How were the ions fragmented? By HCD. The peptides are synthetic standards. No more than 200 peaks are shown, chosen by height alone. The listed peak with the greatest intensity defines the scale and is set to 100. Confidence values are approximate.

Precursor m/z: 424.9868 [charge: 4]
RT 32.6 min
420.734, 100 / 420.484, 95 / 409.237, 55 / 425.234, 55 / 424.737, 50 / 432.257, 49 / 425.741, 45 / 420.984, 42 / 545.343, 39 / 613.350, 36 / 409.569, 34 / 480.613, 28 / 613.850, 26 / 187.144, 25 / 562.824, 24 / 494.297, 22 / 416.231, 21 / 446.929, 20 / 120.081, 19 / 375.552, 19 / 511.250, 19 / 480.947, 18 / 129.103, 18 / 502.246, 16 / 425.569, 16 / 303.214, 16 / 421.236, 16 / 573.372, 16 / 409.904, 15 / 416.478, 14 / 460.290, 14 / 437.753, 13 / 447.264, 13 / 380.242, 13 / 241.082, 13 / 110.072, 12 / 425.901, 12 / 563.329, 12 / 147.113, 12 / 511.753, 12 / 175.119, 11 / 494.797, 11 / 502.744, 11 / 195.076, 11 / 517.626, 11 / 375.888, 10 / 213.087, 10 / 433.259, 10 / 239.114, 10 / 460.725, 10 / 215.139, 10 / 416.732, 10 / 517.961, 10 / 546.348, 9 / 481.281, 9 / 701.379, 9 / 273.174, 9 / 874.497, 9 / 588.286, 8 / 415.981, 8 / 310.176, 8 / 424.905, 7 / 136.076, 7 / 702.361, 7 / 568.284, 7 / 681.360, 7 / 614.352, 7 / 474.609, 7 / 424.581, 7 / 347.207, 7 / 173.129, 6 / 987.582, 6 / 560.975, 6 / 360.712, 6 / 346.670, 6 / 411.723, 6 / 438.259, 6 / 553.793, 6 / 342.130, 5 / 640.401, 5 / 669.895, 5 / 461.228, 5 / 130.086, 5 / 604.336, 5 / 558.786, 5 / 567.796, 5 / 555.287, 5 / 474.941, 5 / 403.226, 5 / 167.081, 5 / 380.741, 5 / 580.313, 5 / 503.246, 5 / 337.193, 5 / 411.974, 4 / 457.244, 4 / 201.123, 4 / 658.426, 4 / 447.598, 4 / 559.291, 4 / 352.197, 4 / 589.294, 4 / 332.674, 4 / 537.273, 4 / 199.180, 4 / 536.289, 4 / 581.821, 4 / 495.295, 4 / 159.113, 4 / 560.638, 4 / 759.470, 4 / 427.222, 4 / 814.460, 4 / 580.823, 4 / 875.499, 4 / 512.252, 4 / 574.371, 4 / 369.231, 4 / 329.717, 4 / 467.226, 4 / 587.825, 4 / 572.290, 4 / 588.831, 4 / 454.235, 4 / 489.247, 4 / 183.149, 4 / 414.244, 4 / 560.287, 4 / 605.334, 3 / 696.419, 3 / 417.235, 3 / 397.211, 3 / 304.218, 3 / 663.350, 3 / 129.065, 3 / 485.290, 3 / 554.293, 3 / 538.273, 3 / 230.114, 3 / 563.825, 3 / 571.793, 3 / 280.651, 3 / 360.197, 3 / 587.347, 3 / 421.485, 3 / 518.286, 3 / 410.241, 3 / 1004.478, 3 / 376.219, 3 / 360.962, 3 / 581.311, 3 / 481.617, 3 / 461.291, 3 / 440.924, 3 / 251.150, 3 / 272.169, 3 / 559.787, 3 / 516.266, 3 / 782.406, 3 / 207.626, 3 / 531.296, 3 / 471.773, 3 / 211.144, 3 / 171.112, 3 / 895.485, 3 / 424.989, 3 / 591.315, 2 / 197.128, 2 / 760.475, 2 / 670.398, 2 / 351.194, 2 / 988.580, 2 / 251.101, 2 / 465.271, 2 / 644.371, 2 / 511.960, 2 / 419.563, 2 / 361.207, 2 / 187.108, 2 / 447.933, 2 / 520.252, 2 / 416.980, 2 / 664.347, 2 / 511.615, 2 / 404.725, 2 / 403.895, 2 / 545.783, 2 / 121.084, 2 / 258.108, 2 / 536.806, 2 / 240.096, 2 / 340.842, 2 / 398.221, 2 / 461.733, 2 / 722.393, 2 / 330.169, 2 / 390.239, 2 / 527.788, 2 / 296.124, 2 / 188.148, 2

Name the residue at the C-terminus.
That is arginine (R).

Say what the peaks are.
m/z 175.119: y(1) +R
m/z 303.214: y(2) +K
m/z 432.257: y(3) +E
m/z 545.343: y(4) +I
m/z 273.174: y(4)^2+
m/z 658.426: y(5) +L
m/z 329.717: y(5)^2+
m/z 759.470: y(6) +T
m/z 380.242: y(6)^2+
m/z 874.497: y(7) +D
m/z 437.753: y(7)^2+
m/z 987.582: y(8) +I
m/z 494.297: y(8)^2+
m/z 562.824: y(9)^2+ +H
m/z 375.552: y(9)^3+
m/z 613.350: y(10)^2+ +T
m/z 409.237: y(10)^3+
m/z 669.895: y(11)^2+ +I
m/z 446.929: y(11)^3+
m/z 480.613: y(12)^3+ +T
m/z 360.712: y(12)^4+
m/z 258.108: b(2) +QE
m/z 520.252: b(9)^2+
m/z 414.244: y(3)-H2O
m/z 207.626: y(3)-H2O^2+
m/z 485.290: y(8)-H2O^2+
m/z 604.336: y(10)-H2O^2+
m/z 240.096: b(2)-H2O
m/z 241.082: b(2)-NH3
m/z 342.130: b(3)-NH3
m/z 454.235: b(4)-H2O
m/z 346.670: b(6)-H2O^2+
m/z 460.725: b(8)-H2O^2+
m/z 511.250: b(9)-H2O^2+
m/z 567.796: b(10)-H2O^2+
m/z 568.284: b(10)-NH3^2+
m/z 230.114: a(2)
m/z 420.484: prec-H2O^4+
m/z 420.734: prec-NH3^4+
m/z 424.989: prec^4+
m/z 187.144: TI-CO internal
m/z 197.128: TI-H2O internal
m/z 215.139: TI internal
m/z 239.114: TH internal
m/z 251.150: HI internal
m/z 330.169: IDT internal
m/z 352.197: ITH internal
m/z 467.226: THID internal
m/z 110.072: imm. H
m/z 188.148: TI-CO internal 13C
m/z 304.218: y(2) 13C
m/z 360.962: y(12)^4+ 13C
m/z 375.888: y(9)^3+ 13C
m/z 376.219: y(9)^3+ 13C2
m/z 380.741: y(6)^2+ 13C
m/z 409.569: y(10)^3+ 13C
m/z 409.904: y(10)^3+ 13C2
m/z 410.241: y(10)^3+ 13C3
m/z 420.984: prec-NH3^4+ 13C
m/z 421.236: prec-NH3^4+ 13C2
m/z 421.485: prec-NH3^4+ 13C3
m/z 433.259: y(3) 13C
m/z 438.259: y(7)^2+ 13C
m/z 447.264: y(11)^3+ 13C
m/z 447.598: y(11)^3+ 13C2
m/z 447.933: y(11)^3+ 13C3
m/z 461.228: b(8)-H2O^2+ 13C
m/z 461.733: b(8)-H2O^2+ 13C2
m/z 480.947: y(12)^3+ 13C
m/z 481.281: y(12)^3+ 13C2
m/z 481.617: y(12)^3+ 13C3
m/z 494.797: y(8)^2+ 13C
m/z 495.295: y(8)^2+ 13C2
m/z 511.753: b(9)-H2O^2+ 13C
m/z 512.252: b(9)-H2O^2+ 13C2
m/z 546.348: y(4) 13C
m/z 563.329: y(9)^2+ 13C
m/z 613.850: y(10)^2+ 13C
m/z 614.352: y(10)^2+ 13C2
m/z 670.398: y(11)^2+ 13C
m/z 760.475: y(6) 13C
m/z 875.499: y(7) 13C
m/z 988.580: y(8) 13C

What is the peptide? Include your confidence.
{"QETITHIDTLIEKR": "99%"}